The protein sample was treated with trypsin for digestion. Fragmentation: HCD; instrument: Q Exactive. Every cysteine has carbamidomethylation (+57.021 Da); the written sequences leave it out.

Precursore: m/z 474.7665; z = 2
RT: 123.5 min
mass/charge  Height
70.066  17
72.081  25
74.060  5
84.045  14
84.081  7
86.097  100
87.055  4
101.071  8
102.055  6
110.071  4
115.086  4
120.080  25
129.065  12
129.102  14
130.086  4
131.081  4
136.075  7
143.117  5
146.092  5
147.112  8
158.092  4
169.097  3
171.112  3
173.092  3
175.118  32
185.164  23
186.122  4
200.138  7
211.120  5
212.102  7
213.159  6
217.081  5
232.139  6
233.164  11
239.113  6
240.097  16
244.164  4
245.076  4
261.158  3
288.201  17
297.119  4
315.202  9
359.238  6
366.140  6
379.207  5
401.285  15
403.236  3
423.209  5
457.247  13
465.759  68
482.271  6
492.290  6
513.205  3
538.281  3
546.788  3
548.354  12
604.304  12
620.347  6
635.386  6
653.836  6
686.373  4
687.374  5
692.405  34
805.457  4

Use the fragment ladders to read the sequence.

For the precursor at m/z 474.7665 in charge state 2+, the neutral mass is 947.518 Da.

y ions read from the C-terminal end; the starting point is water plus a proton (19.018):
y1 175.118: +156.100 = R
y2 288.201: +113.083 = L/I
y3 401.285: +113.084 = L/I
y4 548.354: +147.069 = F
y5 635.386: +87.032 = S
y6 692.405: +57.019 = G
Mass difference, last y ion to MH+: 256.12 = a mass that would fit Q + Q

That gives [256.12 Da]GSFLLR; these steps do not settle the rest. Read L as L or I.

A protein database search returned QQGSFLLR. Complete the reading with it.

The gap of 256.12 is QQ, calculated 256.117.
Its calculated mass is 947.519 Da, and the precursor gives 947.518.

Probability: 0.99
Fragment matches: Imm-Q-NH3 at 84.045, Imm-L/I at 86.097, a1 at 101.071, Imm-F at 120.080, y1-NH3 at 158.092, y1 at 175.118, FL-CO internal at 233.164, b2-H2O at 239.113, b2-NH3 at 240.097, FL internal at 261.158, y2 at 288.201, b3-NH3 at 297.119, y3 at 401.285, parent-H2O++ at 465.759, y4 at 548.354, y5 at 635.386, y6 at 692.405